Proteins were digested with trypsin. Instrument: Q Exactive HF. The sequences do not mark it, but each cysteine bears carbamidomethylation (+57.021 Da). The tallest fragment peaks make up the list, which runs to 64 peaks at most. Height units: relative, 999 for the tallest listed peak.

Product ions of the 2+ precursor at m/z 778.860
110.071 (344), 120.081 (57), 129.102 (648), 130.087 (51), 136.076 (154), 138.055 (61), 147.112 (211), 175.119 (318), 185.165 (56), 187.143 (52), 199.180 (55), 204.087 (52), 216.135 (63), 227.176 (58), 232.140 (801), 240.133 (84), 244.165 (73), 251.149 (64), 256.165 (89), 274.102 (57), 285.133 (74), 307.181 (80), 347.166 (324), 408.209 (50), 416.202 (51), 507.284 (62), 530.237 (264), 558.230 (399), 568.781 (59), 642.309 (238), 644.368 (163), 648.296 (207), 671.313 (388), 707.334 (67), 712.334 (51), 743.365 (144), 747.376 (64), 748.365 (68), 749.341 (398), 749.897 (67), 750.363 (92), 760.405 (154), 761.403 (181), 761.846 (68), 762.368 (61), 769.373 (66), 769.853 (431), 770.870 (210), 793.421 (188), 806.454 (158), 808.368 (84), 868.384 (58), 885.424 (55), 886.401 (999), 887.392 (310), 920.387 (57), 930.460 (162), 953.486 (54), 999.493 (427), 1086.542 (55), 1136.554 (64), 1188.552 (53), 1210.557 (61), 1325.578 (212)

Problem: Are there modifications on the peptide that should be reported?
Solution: Yes, record deamidation on N12.

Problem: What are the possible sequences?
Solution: ASDFHLHTSVDN[+0.9840]GR, 0.99

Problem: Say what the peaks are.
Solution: y1 at 175.12 | y2 at 232.14 | y3 at 347.17 | y6 at 648.30 | y7 at 749.34 | y8 at 886.40 | y9 at 999.49 | y10 at 1136.55 | y10 2+ at 568.78 | y11 2+ at 642.31 | b3 at 274.10 | b5 at 558.23 | b6 at 671.31 | b7 at 808.37 | b11 at 1210.56 | b12 at 1325.58 | y8-H2O at 868.38 | a5 at 530.24 | parent-H2O 2+ at 769.85 | HL internal at 251.15 | FH internal at 285.13 | imm. H at 110.07 | imm. F at 120.08

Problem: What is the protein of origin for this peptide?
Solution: Voltage-dependent anion-selective channel protein 3 (100120516, A0A7M7GKF6), residues 175 to 188.

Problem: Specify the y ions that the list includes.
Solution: y1, y2, y3, y6, y7, y8, y9, y10 and y11.